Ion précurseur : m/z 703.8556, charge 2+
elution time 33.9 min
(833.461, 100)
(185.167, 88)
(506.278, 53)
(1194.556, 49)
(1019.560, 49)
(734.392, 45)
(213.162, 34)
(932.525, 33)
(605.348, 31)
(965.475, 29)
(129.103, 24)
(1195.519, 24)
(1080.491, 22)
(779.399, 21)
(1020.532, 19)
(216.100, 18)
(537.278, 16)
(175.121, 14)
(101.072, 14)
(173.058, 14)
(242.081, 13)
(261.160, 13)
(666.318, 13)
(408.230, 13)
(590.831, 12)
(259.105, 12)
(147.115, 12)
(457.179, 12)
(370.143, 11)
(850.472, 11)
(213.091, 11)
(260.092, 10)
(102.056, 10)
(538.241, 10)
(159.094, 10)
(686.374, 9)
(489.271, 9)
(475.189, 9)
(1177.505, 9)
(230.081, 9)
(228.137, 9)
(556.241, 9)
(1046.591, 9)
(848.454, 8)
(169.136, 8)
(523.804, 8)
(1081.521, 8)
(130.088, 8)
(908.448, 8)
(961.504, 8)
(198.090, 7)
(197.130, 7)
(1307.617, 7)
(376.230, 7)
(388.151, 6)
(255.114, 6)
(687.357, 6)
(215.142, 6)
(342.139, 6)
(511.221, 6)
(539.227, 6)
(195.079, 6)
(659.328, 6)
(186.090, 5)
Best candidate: DGSQSVVEVPYAR
P(correct): 90%
Competing matches: none
Molecular formula: C60H95N17O22
Calculated mass: 1405.6838 Da
Matched intensity: 40%
Taxon: Homo sapiens
Precursor neutral mass: 1405.697 Da
Peptide ends: one end was not made by the enzyme
Assignments: immonium Q = 101.07 | immonium E = 102.06 | b2 = 173.06 | y1 = 175.12 | b3-H2O = 242.08 | b3 = 260.09 | b4-H2O = 370.14 | b4 = 388.15 | y7-H2O²⁺ = 408.23 | b5 = 475.19 | y4 = 506.28 | b6-H2O = 556.24 | y5 = 605.35 | y6 = 734.39 | y7 = 833.46 | y8 = 932.53 | y9 = 1019.56

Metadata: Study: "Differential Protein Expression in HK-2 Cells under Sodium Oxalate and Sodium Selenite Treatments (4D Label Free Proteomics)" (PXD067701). The specimen is from Homo sapiens. Peptides were produced with trypsin as the protease. Instrument used: Q Exactive. Fragmentation used: HCD.